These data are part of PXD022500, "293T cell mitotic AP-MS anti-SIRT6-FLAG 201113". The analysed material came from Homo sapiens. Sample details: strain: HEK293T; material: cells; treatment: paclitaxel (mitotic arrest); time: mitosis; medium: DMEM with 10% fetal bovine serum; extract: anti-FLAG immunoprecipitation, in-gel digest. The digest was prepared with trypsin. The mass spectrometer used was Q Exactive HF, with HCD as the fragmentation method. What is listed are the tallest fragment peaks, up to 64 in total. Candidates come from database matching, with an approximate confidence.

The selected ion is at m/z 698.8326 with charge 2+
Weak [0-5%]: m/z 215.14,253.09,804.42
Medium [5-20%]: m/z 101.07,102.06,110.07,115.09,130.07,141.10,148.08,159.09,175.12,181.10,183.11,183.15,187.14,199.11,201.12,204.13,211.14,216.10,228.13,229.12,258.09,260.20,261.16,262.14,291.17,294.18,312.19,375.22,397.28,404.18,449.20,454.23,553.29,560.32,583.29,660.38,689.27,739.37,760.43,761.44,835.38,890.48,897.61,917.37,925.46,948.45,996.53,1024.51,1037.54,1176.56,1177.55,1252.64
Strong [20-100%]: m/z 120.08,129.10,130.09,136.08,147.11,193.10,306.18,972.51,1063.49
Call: (+57.02)-YLDLHDC(+57.02)YLK
Posterior probability: 90%
Formula: C63H93N15O19S
Theoretical neutral mass: 1395.6493 Da
Mass error: +1.0 ppm
Explained intensity: 47%
Cleavages seen: 7 of 9
Protein: Splicing factor 3A subunit 3 (SF3A3, Q12874)
Protein positions: 139-148
Taxon: Homo sapiens
Neutral mass: 1395.651 Da
Assignments:
110.07 immonium H
129.10 y_1-H2O
130.09 y_1-NH3
136.08 immonium Y
147.11 y_1
193.10 a_1
201.12 internal LD-CO
229.12 internal LD
253.09 internal HD
260.20 y_2
306.18 a_2
449.20 b_3
583.29 y_4
835.38 y_6
948.45 y_7
1063.49 y_8
1176.56 y_9